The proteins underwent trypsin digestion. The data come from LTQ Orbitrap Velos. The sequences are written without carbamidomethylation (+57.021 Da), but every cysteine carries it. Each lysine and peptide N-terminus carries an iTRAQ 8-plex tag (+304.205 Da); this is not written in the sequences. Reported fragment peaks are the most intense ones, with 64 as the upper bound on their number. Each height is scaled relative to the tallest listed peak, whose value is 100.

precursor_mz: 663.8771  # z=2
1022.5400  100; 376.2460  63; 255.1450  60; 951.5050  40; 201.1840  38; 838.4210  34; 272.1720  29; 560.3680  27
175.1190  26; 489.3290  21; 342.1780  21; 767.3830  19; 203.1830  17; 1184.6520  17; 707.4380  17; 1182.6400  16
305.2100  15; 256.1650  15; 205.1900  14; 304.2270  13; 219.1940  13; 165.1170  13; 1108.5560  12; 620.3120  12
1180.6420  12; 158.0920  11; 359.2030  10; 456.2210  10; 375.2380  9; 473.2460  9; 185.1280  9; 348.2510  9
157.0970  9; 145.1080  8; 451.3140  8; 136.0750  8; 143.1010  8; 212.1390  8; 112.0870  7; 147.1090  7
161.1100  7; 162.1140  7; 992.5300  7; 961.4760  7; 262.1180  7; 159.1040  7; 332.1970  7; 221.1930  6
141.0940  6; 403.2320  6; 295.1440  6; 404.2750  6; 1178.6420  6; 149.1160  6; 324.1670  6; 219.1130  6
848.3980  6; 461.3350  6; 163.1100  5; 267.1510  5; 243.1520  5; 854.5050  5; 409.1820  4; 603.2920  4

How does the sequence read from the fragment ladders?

Precursor: m/z 663.8771; charge: 2+; neutral mass: 1325.740 Da.

y fragments, read from the C-terminus, starting with one water and one proton (19.018):
y1 175.1190: +156.1012 = R
y2 272.1720: +97.0530 = P
y3 359.2030: +87.0310 = S
y4 473.2460: +114.0430 = N
y5 620.3120: +147.0660 = F
y6 767.3830: +147.0710 = F
y7 838.4210: +71.0380 = A
y8 951.5050: +113.0840 = L/I
Last y ion to MH+: 375.24 = A with the terminal +304.21

b fragments, read from the N-terminus, starting with one proton (1.007):
b1 376.2460: +375.2387 = A with the terminal +304.21
b2 489.3290: +113.0830 = L/I
b3 560.3680: +71.0390 = A
b4 707.4380: +147.0700 = F
b5 854.5050: +147.0670 = F

matched_peptide = ALAFFNSPR; calculated_mass = 1325.740 Da. The mass differences alone cannot distinguish L from I.

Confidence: 0.99
Annotation: 175.1190: y1, 272.1720: y2, 359.2030: y3, 473.2460: y4, 620.3120: y5, 767.3830: y6, 838.4210: y7, 951.5050: y8, 376.2460: b1, 489.3290: b2, 560.3680: b3, 707.4380: b4, 854.5050: b5, 158.0920: y1-NH3, 255.1450: y2-NH3, 342.1780: y3-NH3, 456.2210: y4-NH3, 603.2920: y5-NH3, 348.2510: a1, 461.3350: a2, 185.1280: int LA, 219.1130: int AF, 262.1180: int FN, 267.1510: int FF-CO, 295.1440: int FF, 332.1970: int LAF, 112.0870: R-NH3 immonium, 305.2100: tag ion